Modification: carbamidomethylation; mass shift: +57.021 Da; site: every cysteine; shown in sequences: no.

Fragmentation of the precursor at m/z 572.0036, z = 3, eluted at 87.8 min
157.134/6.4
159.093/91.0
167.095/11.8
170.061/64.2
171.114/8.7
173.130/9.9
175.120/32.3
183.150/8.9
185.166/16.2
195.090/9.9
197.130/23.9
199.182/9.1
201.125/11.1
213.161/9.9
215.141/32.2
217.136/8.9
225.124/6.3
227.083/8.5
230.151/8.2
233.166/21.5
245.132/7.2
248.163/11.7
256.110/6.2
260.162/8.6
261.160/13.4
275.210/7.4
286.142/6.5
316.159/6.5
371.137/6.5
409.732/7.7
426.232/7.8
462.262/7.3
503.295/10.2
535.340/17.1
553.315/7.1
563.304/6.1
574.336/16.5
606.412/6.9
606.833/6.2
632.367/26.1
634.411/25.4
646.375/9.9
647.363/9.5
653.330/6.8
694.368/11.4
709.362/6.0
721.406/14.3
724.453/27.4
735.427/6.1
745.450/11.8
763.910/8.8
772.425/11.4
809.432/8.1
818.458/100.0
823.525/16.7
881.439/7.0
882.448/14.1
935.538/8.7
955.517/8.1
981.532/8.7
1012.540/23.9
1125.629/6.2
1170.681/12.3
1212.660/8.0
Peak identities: 175.12 b3-H2O++, 634.41 b6, 535.34 b5, 981.53 y8, 935.54 b9, 275.21 y2, 606.41 a6
Interpretation: RPLPAVVSDIIYDKK
How sure: 80%
Other possibilities: ELATKPLSQLGIDVTK at M+1 (15%)
More than one sequence is compatible with the scan.
Precursor neutral mass: 1712.989 Da
Probable co-eluting peptide: WGGSLSIGHPFAATGVR [z=3] - 503.30 y5, 574.34 y6, 721.41 y7, 818.46 y8, 955.52 y9, 1012.54 y10, 1125.63 y11, 1212.66 y12

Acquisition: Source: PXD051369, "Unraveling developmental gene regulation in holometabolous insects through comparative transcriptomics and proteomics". Species of origin: Bombyx mori. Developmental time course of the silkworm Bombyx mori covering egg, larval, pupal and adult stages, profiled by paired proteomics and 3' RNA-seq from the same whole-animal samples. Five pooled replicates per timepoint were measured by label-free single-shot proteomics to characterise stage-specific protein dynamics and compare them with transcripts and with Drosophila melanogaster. Sample conditions: material: whole animal; time: egg, freshly laid (white); stage: egg. The protease here was trypsin. Instrument used: Orbitrap Exploris 480. Fragmentation used: HCD.